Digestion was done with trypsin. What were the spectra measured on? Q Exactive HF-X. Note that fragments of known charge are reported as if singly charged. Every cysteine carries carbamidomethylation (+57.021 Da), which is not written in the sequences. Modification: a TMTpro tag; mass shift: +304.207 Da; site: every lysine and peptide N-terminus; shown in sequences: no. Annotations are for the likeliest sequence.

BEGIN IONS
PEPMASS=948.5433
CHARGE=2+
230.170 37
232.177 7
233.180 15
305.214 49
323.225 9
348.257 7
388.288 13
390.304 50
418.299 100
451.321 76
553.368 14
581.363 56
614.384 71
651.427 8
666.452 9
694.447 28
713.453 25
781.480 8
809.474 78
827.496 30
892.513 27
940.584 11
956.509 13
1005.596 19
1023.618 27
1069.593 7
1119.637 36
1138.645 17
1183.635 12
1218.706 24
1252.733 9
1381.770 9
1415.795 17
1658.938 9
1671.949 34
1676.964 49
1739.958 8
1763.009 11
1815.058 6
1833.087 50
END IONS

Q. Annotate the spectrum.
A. 305.214 [tag ion], 390.304 [a1+], 418.299 [b1+], 451.321 [y1+], 553.368 [a2+], 581.363 [b2+], 614.384 [y2+], 666.452 [a3+], 694.447 [b3+], 713.453 [y3+], 781.480 [a4+], 809.474 [b4+], 827.496 [y4+], 892.513 [b5-CH4SO+], 940.584 [y5+], 956.509 [b5+], 1005.596 [b6-CH4SO+], 1023.618 [y6-CH4SO+], 1069.593 [b6+], 1119.637 [b7-CH4SO+], 1138.645 [y7-CH4SO+], 1183.635 [b7+], 1218.706 [b8-CH4SO+], 1381.770 [b9-CH4SO+]

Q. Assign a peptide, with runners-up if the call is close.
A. IYLDM(ox)LNVYK - 99%

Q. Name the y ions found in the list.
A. y1, y2, y3, y4 and y5.

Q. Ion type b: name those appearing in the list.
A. b1, b2, b3, b4, b5, b6 and b7.